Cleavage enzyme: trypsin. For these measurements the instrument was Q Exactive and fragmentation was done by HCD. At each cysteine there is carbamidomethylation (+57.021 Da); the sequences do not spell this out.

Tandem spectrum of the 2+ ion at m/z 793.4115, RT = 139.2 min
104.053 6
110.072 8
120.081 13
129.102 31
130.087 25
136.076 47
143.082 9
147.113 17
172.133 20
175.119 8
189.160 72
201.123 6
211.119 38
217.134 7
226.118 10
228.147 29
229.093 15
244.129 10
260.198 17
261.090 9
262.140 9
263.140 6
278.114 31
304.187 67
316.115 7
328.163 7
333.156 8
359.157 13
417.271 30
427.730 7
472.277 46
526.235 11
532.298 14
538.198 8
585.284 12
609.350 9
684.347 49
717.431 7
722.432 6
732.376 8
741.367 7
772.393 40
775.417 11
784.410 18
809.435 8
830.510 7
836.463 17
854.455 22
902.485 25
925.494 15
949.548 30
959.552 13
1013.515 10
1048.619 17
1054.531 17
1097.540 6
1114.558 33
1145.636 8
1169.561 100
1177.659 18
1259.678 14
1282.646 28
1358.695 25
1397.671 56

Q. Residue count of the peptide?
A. Number of residues: 14.

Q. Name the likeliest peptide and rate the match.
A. GGYMEVLNLHPDIK [90%]

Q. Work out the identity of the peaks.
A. 136.076 [imm. Y]; 472.277 [y4]; 129.102 [y1-18]; 278.114 [b3]; 949.548 [y8]; 130.087 [y1-17]; 1177.659 [y10]; 260.198 [y2]; 147.113 [y1]; 836.463 [y7]; 1048.619 [y9]; 538.198 [b5]; 110.072 [imm. H]; 104.053 [imm. M]
Likely interfering peptide: NNVNWELSTAIVAR, charge 2, m/z 793.92; its peaks: 175.119 [y1]; 229.093 [b2]; 328.163 [b3]; 717.431 [y7]; 830.510 [y8]; 959.552 [y9]; 1145.636 [y10]; 1259.678 [y11]